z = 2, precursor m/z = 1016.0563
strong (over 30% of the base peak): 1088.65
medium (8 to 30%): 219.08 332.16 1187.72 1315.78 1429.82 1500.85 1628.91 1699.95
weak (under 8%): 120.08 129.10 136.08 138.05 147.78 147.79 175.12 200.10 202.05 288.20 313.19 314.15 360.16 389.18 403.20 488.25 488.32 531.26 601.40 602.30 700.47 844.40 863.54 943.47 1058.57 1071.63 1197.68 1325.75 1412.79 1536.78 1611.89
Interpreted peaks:
m/z 175.12: y1
m/z 288.20: y2
m/z 488.32: y4
m/z 601.40: y5
m/z 700.47: y6
m/z 863.54: y7
m/z 1088.65: y9
m/z 1187.72: y10
m/z 1315.78: y11
m/z 1429.82: y12
m/z 1500.85: y13
m/z 1628.91: y14
m/z 1699.95: y15
m/z 219.08: b2
m/z 332.16: b3
m/z 403.20: b4
m/z 531.26: b5
m/z 602.30: b6
m/z 844.40: b8
m/z 943.47: b9
m/z 1071.63: y9-NH3
m/z 1412.79: y12-NH3
m/z 1611.89: y14-NH3
m/z 200.10: internal AQ
m/z 313.19: internal IAQ
m/z 314.15: internal QAN
m/z 389.18: internal PQY
m/z 488.25: internal VPQY
m/z 136.08: imm Y
Leading candidate: AM(ox)IAQANQVPQYVLSLLR
Confidence: confident
Modified residues: oxidation on M2
Theoretical neutral mass: 2030.0983 Da
Precursor error: -0.1 ppm
Intensity explained: 89%
Bond coverage: 14 of 17
Neutral mass: 2030.098 Da

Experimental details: Material from Borreliella burgdorferi was analysed. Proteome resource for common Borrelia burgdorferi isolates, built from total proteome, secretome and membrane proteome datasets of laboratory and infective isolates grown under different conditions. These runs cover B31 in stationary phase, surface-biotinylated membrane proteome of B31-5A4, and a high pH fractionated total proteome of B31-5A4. Sample details: run type: fraction series; strain: B31-5A4; extract: total proteome, high pH reversed-phase fractionation; fraction: fraction 6.